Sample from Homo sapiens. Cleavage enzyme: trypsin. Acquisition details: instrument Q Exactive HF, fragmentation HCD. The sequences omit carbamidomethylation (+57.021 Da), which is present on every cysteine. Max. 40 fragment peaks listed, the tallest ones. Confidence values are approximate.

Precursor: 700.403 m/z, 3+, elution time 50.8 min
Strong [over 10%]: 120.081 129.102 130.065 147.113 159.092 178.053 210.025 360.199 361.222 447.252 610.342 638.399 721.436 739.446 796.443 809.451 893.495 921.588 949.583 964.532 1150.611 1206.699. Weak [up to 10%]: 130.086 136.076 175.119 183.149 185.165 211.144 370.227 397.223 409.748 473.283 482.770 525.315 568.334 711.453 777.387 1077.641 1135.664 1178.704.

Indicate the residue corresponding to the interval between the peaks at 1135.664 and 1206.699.
The step is 71.035; alanine (A) has residue mass 71.037 and matches it.

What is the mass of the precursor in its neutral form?
By the relation M = (m/z − 1.00728) × 3, M is 2098.187 Da.

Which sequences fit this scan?
RGLPTITPLWAPSVHIGQR 0.99

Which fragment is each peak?
893.495	y8
159.092	imm W
949.583	b9
447.252	y8^2
739.446	b7
964.532	y9
610.342	y5
361.222	b7-H2O^2
1150.611	y10
1206.699	b11
721.436	b7-H2O
638.399	b6
921.588	a9
360.199	y3
796.443	y7
1178.704	a11
473.283	y4
175.119	y1
370.227	b7^2
482.770	y9^2
183.149	internal LP-CO
525.315	b5
1135.664	b10
409.748	b8-H2O^2
397.223	internal PLW
568.334	b10^2
711.453	a7
211.144	internal LP

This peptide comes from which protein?
Astacin-like metalloendopeptidase (ASTL, Q6HA08), residues 246 to 264.